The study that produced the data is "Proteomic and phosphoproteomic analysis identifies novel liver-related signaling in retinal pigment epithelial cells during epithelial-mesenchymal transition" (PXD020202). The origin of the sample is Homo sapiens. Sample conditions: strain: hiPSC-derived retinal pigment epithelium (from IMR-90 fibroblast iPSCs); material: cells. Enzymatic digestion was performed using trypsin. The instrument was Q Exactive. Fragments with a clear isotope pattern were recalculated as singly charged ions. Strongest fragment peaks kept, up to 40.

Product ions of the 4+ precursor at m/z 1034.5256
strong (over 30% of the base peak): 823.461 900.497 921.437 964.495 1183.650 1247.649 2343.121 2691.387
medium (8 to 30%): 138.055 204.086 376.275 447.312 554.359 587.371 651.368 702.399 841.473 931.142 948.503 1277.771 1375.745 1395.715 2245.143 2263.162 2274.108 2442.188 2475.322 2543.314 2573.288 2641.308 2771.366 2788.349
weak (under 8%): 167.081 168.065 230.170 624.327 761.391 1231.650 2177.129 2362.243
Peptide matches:
* (tmt)-RVS(ph)GPDPK(tmt)PGSNC(cam)SPAQSVLSEVPSVPTN(deam)GM(ox)AK(tmt): probable
Mods: a TMT 6/10/11-plex tag on the N-terminus, phosphorylation on S3, a TMT 6/10/11-plex tag on K8, carbamidomethylation on C13, deamidation on N29, oxidation on M31 and a TMT 6/10/11-plex tag on K33 | Molecular formula: C164[13C]12H292N44[15N]3O60PS2 | Precursor mass error: -0.1 ppm | Cleavages seen: 10 of 32 | From protein: Ubiquitin-like modifier-activating enzyme 1 (UBA1, P22314) | Residues: 11-43 | Measured neutral mass: 4134.073 Da | Order taken from the database: R1-D6, P7-K8, P9-C13, S14-Q17, S18-L20, S21-V23, P24-V26, P27-N29, G30-M31
Fragment annotation:
m/z 230.170: cleaved tag
m/z 376.275: y_1
m/z 447.312: y_2
m/z 554.359: b_3-H3PO4
m/z 587.371: y_4-CH4SO
m/z 624.327: y_10++
m/z 651.368: y_4
m/z 702.399: y_5-CH4SO
m/z 823.461: b_6-H3PO4
m/z 900.497: y_7-CH4SO
m/z 921.437: b_6
m/z 964.495: y_7
m/z 1183.650: y_10-CH4SO
m/z 1247.649: y_10
m/z 1277.771: b_8-H3PO4
m/z 1375.745: b_8
m/z 2245.143: y_20
m/z 2263.162: b_18-H3PO4
m/z 2274.108: b_17
m/z 2343.121: b_18-H2O
m/z 2362.243: b_19-H3PO4
m/z 2442.188: b_19-H2O
m/z 2475.322: b_20-H3PO4
m/z 2573.288: b_20
m/z 2691.387: b_22-H3PO4
m/z 2771.366: b_22-H2O